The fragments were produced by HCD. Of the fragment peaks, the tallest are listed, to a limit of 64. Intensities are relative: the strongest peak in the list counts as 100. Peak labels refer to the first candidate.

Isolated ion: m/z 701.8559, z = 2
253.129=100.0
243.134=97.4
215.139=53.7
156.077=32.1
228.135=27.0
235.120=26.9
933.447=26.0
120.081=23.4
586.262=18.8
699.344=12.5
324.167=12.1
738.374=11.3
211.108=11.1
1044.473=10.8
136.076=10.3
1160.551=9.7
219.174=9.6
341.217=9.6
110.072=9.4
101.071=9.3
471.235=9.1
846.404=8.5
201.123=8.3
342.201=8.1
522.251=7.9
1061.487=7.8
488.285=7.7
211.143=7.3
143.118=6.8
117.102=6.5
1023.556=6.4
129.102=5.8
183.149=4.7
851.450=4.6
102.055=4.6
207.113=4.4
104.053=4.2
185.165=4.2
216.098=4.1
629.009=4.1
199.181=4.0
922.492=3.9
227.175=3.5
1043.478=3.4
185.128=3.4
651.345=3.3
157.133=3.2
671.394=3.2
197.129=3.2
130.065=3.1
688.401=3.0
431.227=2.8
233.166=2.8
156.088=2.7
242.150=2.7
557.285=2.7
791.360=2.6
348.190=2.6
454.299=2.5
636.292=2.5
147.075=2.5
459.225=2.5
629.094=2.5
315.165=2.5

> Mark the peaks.
  156.077 y1
  253.129 y2
  324.167 y3
  471.235 y4
  586.262 y5
  699.344 y6
  846.404 y7
  933.447 y8
  243.134 b2
  342.201 b3
  235.120 y2-H2O
  1044.473 y9-NH3
  522.251 y9-H2O²⁺
  215.139 a2
  216.098 int(QS)
  228.135 int(VQ)
  315.165 int(VQS)
  348.190 int(SFL)
  101.071 imm Q
  102.055 imm E
  110.072 imm H
  120.081 imm F

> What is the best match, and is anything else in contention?
LEVQSFLDFAPH
Confidence in the match: 99%